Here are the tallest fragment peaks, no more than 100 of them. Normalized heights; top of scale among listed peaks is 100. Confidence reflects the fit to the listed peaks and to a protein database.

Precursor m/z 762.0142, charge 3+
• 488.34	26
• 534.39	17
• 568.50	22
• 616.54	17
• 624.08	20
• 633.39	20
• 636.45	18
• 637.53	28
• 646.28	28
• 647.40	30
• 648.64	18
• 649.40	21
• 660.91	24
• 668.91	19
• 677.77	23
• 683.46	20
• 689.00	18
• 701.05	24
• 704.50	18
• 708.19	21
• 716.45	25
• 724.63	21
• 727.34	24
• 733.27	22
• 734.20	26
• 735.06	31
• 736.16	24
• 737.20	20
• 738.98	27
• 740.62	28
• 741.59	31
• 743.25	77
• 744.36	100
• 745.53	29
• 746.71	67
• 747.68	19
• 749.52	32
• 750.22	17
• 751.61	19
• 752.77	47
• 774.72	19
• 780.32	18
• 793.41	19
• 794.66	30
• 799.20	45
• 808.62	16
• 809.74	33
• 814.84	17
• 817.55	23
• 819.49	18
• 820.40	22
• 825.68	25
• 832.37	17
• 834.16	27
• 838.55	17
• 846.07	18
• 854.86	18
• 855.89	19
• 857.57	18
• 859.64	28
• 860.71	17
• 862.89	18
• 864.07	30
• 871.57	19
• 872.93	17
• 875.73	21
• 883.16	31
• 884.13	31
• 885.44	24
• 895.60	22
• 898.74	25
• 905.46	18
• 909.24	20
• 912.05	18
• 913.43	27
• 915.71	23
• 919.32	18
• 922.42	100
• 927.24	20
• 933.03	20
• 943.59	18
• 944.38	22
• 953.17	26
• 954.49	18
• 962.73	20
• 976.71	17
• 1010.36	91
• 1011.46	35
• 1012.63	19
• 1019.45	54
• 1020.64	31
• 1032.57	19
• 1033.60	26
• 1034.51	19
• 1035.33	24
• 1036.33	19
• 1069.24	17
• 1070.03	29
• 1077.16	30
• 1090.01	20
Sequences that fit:
* IVDIPC(mmts)NEMNVDDFLMEIK - 90%
PTMs: methylthio (MMTS) blocking on C6; Formula: C98H158N22O32S4; Calculated mass: 2283.0295 Da; Precursor mass error: -3.8 ppm; Cleavages seen: 7 of 18; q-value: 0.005; Protein: Cytosol aminopeptidase domain-containing protein (BEMITA_LOCUS5440, A0A9P0AA68); Protein positions: 194-212; Protein's organism: Bemisia tabaci; Order not fixed by the main ion series: I1-I4, P5-C6, N7-V11, M16-K19
Fragment annotation:
633.39 → y5
752.77 → b13(2+)
780.32 → y6
799.20 → y13(2+)
883.16 → b15(2+)
895.60 → y7
922.42 → y15(2+)
1010.36 → y8
1011.46 → y8 13C

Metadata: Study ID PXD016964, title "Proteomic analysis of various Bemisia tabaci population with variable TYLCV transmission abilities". Taxonomy: Bemisia tabaci. Whole-body proteomes of nine laboratory-reared whitefly populations from two cryptic species (MEAM1 and MED) differing in their ability to transmit Tomato yellow leaf curl virus were compared. The aim was to find insect and bacterial symbiont proteins associated with efficient virus transmission, with three biological and three technical replicates per population. Sample details: material: whole adult insects; medium: cotton seedlings. Protease: trypsin. The spectra were recorded on LTQ Orbitrap Velos. Expect fragment mass errors of up to 0.5 m/z.